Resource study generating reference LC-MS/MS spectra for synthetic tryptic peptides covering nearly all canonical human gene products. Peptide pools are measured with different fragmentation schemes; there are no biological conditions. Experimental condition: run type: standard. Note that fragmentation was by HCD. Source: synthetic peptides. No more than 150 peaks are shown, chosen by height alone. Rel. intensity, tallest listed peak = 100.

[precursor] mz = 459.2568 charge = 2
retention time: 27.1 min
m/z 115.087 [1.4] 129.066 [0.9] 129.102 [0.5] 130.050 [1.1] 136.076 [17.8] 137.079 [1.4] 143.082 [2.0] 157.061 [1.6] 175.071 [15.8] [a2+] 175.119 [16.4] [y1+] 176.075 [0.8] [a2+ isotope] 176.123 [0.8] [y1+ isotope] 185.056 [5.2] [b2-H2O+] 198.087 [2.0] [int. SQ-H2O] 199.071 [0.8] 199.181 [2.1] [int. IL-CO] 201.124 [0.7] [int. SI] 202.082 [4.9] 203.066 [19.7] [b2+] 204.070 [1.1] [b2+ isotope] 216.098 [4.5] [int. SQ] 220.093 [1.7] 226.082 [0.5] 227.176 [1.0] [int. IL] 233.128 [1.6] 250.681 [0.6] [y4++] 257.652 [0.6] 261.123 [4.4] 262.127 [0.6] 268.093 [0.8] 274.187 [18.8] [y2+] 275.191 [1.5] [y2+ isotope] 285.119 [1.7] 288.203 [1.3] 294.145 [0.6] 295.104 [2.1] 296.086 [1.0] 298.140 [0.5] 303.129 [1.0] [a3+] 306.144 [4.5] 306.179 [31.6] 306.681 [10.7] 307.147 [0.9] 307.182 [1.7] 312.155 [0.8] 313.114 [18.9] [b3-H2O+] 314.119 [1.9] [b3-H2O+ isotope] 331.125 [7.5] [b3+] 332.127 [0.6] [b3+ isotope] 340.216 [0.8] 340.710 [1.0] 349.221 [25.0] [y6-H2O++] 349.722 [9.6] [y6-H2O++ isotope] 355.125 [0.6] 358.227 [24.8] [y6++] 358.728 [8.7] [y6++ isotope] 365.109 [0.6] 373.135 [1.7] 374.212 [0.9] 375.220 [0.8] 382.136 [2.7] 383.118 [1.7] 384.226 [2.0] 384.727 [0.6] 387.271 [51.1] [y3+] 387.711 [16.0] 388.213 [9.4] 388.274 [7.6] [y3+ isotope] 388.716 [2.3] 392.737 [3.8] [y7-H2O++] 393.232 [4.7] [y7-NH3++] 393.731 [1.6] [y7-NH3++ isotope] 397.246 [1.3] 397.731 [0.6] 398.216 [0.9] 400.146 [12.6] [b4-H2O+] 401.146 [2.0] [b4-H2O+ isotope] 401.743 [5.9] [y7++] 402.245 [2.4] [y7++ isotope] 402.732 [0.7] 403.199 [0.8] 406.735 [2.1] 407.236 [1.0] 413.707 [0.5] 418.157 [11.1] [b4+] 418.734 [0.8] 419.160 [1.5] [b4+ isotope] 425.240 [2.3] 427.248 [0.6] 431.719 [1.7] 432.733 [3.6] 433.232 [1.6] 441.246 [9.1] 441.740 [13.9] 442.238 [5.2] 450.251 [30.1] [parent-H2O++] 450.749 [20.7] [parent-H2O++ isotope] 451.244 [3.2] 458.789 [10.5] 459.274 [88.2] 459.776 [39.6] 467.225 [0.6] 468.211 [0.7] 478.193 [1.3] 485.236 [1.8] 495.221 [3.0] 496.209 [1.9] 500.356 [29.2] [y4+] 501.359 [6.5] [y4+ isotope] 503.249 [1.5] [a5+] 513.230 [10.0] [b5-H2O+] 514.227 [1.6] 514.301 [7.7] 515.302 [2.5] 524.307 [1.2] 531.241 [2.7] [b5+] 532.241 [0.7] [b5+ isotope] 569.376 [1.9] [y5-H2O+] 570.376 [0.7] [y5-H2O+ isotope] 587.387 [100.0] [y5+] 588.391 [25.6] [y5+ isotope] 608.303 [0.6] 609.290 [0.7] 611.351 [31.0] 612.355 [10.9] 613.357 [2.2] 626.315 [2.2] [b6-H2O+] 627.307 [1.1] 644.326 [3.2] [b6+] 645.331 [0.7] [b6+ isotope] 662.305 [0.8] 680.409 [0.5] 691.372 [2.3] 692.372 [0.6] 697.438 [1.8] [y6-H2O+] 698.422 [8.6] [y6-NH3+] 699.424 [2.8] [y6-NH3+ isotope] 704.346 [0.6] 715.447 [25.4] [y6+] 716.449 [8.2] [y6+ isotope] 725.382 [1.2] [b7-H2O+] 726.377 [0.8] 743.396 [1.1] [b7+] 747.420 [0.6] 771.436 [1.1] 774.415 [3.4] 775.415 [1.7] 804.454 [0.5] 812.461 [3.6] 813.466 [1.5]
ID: DSQSILVR
Match confidence: firm, 99%
Elemental formula: C38H68N12O14
Intensity explained: 58%
Bond coverage: 7 of 7
Precursor neutral mass: 916.499 Da
Order not shown by the fragments: none
Probably mixed in: AAYPPELR [z=2] - b2+ 143.082, y2+ 288.203, b3+ 306.144, b4+ 403.199, y4+ 514.301, y5+ 611.351, y6+ 774.415